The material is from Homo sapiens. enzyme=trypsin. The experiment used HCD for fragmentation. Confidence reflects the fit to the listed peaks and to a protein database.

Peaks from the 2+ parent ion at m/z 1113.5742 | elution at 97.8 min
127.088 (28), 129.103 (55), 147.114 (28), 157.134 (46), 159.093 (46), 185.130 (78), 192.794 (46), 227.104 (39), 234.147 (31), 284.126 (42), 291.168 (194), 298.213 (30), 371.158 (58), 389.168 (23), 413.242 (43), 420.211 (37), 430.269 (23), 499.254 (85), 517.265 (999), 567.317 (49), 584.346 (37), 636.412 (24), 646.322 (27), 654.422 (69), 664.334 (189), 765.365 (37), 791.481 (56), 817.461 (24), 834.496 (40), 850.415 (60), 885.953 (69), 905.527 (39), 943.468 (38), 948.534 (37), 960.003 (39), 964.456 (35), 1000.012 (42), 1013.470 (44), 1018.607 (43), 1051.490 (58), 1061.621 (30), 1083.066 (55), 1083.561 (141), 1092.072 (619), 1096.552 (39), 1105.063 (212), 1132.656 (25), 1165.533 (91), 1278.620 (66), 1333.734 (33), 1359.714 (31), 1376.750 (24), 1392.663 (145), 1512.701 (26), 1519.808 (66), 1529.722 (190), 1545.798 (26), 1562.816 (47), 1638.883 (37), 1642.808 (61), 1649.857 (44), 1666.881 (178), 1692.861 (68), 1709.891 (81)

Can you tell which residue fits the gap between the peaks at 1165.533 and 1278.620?
Peak-to-peak difference 113.087; matches leucine or isoleucine (L/I), residue mass 113.084.

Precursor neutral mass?
M = (m/z − 1.00728) × 2 = 2225.134 Da.

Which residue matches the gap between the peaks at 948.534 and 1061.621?
The difference is 113.087, which corresponds to leucine or isoleucine (L/I), residue mass 113.084.

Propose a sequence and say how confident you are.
{"[Carbamyl]-AILDKLHNLNSNWFPEGSK": "very high"}

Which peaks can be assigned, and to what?
- 129.103: y1-H2O
- 147.114: y1
- 159.093: imm(W)
- 227.104: PE internal
- 234.147: y2
- 284.126: PEG internal
- 291.168: y3
- 371.158: PEGS internal
- 420.211: y4
- 499.254: y5-H2O
- 517.265: y5
- 567.317: b5-NH3
- 584.346: b5
- 646.322: y6-H2O
- 664.334: y6
- 765.365: y13²⁺
- 817.461: b7-NH3
- 834.496: b7
- 850.415: y7
- 885.953: y15²⁺
- 943.468: y16²⁺
- 948.534: b8
- 964.456: y8
- 1000.012: y17²⁺
- 1051.490: y9
- 1061.621: b9
- 1105.063: precursor-NH3²⁺
- 1165.533: y10
- 1278.620: y11
- 1359.714: b12-NH3
- 1392.663: y12
- 1512.701: y13-NH3
- 1529.722: y13
- 1545.798: b13-NH3
- 1562.816: b13
- 1642.808: y14
- 1692.861: b14-NH3
- 1709.891: b14

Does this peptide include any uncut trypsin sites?
1; cleavage was missed after K5.

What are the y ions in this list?
y1, y2, y3, y4, y5, y6, y7, y8, y9, y10, y11, y12, y13, y14, y15, y16 and y17.

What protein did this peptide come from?
Alpha-amylase 1A (AMY1A, P0DUB6), residues 224 to 242 (other genes whose proteins hold it: 2).